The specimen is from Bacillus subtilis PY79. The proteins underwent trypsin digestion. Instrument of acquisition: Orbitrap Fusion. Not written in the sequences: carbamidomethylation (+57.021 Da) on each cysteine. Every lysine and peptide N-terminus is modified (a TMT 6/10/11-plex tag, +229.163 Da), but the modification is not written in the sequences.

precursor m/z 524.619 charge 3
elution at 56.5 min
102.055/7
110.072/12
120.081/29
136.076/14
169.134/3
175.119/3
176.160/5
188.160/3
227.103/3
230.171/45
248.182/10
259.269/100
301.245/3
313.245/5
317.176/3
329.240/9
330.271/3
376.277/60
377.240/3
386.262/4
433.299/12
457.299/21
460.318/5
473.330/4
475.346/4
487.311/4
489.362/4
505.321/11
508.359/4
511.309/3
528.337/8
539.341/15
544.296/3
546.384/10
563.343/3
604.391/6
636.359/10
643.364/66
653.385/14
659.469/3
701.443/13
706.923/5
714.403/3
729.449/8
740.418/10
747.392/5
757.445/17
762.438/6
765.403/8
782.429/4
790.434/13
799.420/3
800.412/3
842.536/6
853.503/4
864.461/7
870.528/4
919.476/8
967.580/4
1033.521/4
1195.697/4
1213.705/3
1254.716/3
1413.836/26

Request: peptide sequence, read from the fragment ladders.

A precursor at m/z 524.619 with charge 3+ means a neutral mass of 1570.835 Da.

y series, C-terminal residue first, counted from water plus a proton (19.018):
y1 376.277: +357.259 = K(+229.16)
y2 539.341: +163.064 = Y
y3 653.385: +114.044 = N
y4 782.429: +129.044 = E
From the last y ion to the whole peptide (MH+): 789.41 = unidentified residues

We read the b series from the N-terminus, starting from a proton (1.007):
b1 329.240: +328.233 = V with the terminal +229.16
b2 457.299: +128.059 = Q
b3 528.337: +71.038 = A
b4 643.364: +115.027 = D
b5 790.434: +147.070 = F
b6 919.476: +129.042 = E
b7 1033.521: +114.045 = N
Step from the last b ion to MH+ less water: 520.31 = a gap consistent with K(+229.16) + Y

The peptide in the match is VQADFENYK, at 1570.840 Da by calculation.

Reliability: firm, 99%
What each peak is:
- 102.055: immonium E
- 120.081: immonium F
- 136.076: immonium Y
- 230.171: tag ion
- 301.245: a1
- 329.240: b1
- 376.277: y1
- 457.299: b2
- 511.309: b3-NH3
- 528.337: b3
- 539.341: y2
- 636.359: y3-NH3
- 643.364: b4
- 653.385: y3
- 762.438: a5
- 765.403: y4-NH3
- 782.429: y4
- 790.434: b5
- 919.476: b6
- 1033.521: b7
Likely co-fragmented peptide: ERLELPVEK/3 at m/z 524.32, with y2 505.321, y3 604.391, y4 701.443, b4 757.445, b5 870.528, b6 967.580, b8 1195.697